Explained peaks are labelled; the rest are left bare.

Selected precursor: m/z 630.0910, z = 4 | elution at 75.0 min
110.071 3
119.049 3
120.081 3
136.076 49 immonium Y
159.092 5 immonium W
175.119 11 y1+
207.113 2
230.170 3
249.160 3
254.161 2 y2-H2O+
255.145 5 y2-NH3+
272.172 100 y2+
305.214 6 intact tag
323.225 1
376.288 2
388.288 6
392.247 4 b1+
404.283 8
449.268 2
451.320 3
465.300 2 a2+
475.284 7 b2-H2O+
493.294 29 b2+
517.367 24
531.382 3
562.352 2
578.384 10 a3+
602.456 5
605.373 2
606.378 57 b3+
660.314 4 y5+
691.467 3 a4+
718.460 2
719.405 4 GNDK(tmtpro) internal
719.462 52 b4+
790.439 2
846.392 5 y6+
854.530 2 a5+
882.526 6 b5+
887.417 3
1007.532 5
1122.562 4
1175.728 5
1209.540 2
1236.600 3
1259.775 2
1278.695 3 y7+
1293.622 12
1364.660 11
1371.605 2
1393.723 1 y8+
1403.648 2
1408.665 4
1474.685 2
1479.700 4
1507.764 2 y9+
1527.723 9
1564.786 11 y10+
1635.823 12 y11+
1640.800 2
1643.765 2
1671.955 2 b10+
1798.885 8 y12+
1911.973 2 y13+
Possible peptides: {"(tmtpro)-STILYAGNDK(tmtpro)WC(cam)LDPR": "secure, 99%"}
Modified residues: a TMTpro tag on the N-terminus, a TMTpro tag on K10 and carbamidomethylation on C12
Precursor error: +0.2 ppm
Cleavages seen: 13 of 15
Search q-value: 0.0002
Protein's organism: Rattus norvegicus
Precursor neutral mass: 2516.335 Da
Stretches of unproven order: C12-D14

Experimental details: The sample derives from Rattus norvegicus. The sample: material: hippocampus; time: young adult (8 weeks old at start); tmt mix: ethanol gavage and water gavage rats; fraction: 12. Enzyme: trypsin. Note that the instrument was Q Exactive HF.